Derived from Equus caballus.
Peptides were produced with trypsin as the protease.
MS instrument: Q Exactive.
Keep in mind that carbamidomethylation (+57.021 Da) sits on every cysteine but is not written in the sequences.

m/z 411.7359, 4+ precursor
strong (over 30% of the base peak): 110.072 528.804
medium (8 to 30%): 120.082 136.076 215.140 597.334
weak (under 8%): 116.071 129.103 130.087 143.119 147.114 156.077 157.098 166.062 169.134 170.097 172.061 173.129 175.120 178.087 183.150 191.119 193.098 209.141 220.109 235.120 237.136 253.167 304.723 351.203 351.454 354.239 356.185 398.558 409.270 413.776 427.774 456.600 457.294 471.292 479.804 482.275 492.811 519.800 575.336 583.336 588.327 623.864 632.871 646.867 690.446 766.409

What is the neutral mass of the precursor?
1642.914 Da, which is the difference m/z − 1.00728 multiplied by 4.

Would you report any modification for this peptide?
Negative.

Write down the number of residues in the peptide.
Residues: 14.

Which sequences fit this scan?
LRRPIAFSDHVHPV
ID confidence: 99%
Next best: n/a

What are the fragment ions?
m/z 110.07: immonium H
m/z 120.08: immonium F
m/z 175.12: b4 3+
m/z 209.14: int. HV-CO
m/z 215.14: y2
m/z 235.12: int. HP
m/z 237.14: int. HV
m/z 253.17: b2-NH3
m/z 354.24: b6 2+
m/z 398.56: b10 3+
m/z 409.27: b3-NH3
m/z 427.77: b7 2+
m/z 471.29: b8 2+
m/z 519.80: b9-H2O 2+
m/z 528.80: b9 2+
m/z 588.33: y5
m/z 597.33: b10 2+
m/z 646.87: b11 2+
m/z 690.45: b6-NH3

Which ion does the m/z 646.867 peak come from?
The peak at m/z 646.867 belongs to b11 2+, i.e. the first 11 residues (LRRPIAFSDHV), charge 2+.

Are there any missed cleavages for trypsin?
After R2; 1 in total.